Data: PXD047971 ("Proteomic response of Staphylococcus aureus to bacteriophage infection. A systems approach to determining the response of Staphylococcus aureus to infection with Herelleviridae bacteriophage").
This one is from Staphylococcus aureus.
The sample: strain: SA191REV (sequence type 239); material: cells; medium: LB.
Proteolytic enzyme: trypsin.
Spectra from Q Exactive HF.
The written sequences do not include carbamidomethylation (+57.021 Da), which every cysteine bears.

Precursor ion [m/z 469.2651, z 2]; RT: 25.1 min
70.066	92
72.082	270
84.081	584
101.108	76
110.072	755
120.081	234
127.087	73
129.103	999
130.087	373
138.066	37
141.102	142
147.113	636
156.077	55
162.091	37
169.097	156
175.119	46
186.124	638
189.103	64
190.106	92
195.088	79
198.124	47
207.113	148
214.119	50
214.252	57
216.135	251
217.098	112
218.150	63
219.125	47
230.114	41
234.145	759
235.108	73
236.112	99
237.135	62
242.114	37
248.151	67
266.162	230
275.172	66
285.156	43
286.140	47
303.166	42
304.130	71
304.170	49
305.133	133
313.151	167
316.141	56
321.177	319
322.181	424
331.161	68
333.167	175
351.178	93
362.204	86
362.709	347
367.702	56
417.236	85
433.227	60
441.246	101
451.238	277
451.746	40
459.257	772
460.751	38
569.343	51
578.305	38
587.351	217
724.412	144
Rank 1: NVHKPSGAK, probability 0.99
Chemical formula: C40H68N14O12
Monoisotopic mass: 936.5141 Da
Mass error: +1.6 ppm
Explained intensity: 61%
Bonds covered: 7 of 8
Observed mass: 936.516 Da
Residues the ladder does not order: N1-V2
Explained peaks: 70.07 (Imm-P), 72.08 (Imm-V), 84.08 (Imm-K-17), 101.11 (Imm-K), 110.07 (Imm-H), 129.10 (y1-18), 130.09 (y1-17), 147.11 (y1), 186.12 (a2), 214.12 (b2), 218.15 (y2), 237.14 (int(VH)), 242.11 (int(PSG)), 266.16 (int(HK)), 275.17 (y3), 313.15 (int(PSGA)), 333.17 (b3-18), 351.18 (b3), 362.20 (y4), 362.71 (y7^2+), 441.25 (y5-18), 459.26 (y5), 460.75 (prec-17^2+), 569.34 (y6-18), 587.35 (y6), 724.41 (y7)